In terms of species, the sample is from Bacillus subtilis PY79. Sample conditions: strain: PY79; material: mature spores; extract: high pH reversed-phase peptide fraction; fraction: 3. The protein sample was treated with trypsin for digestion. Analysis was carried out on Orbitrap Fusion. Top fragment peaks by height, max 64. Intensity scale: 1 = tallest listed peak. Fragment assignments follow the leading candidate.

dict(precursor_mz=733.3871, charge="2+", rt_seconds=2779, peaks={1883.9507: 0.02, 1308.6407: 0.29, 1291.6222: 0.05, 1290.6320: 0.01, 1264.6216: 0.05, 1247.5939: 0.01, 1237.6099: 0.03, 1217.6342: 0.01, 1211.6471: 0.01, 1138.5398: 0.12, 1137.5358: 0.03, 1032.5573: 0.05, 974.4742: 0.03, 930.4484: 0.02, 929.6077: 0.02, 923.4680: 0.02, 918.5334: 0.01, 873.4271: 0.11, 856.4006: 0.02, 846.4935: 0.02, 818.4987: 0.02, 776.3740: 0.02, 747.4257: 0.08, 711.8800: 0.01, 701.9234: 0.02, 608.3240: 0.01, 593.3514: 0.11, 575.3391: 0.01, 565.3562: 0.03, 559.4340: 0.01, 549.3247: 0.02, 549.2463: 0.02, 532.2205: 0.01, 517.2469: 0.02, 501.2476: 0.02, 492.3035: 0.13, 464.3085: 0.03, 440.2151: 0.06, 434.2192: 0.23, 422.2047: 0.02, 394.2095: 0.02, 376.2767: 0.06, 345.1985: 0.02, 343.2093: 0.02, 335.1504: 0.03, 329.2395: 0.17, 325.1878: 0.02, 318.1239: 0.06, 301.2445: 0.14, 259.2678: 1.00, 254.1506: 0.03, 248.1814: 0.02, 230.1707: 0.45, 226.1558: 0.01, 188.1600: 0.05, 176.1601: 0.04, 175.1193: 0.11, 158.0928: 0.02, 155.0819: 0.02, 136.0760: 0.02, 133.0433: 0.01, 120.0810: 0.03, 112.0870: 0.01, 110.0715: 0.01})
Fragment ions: 112.0870 is immonium R-NH3, 133.0433 is immonium C(cam), 136.0760 is immonium Y, 158.0928 is y1-NH3, 175.1193 is y1, 230.1707 is tag ion, 254.1506 is int PGV, 301.2445 is a1, 318.1239 is y2-NH3, 325.1878 is int PGVA, 329.2395 is b1, 335.1504 is y2, 434.2192 is y3, 440.2151 is int PGVAD, 464.3085 is a2, 492.3035 is b2, 532.2205 is y4-NH3, 549.2463 is y4, 565.3562 is a3, 575.3391 is b3-H2O, 593.3514 is b3, 747.4257 is b5, 776.3740 is y7, 818.4987 is a6, 846.4935 is b6, 856.4006 is y8-NH3, 873.4271 is y8, 974.4742 is y9, 1032.5573 is b8, 1137.5358 is y10
Leading candidate: [+229.1629]-VYTPGVADVC[+57.0215]R - 99%
Modifications: a TMT 6/10/11-plex tag on the N-terminus and carbamidomethylation on C10
Elemental formula: C61[13C]4H105N16[15N]O19S
Calculated mass: 1464.7598 Da
Precursor error: -0.1 ppm
Bond coverage: 10 of 10
Protein's organism: Bacillus subtilis
Measured neutral mass: 1464.760 Da
Order taken from the database: none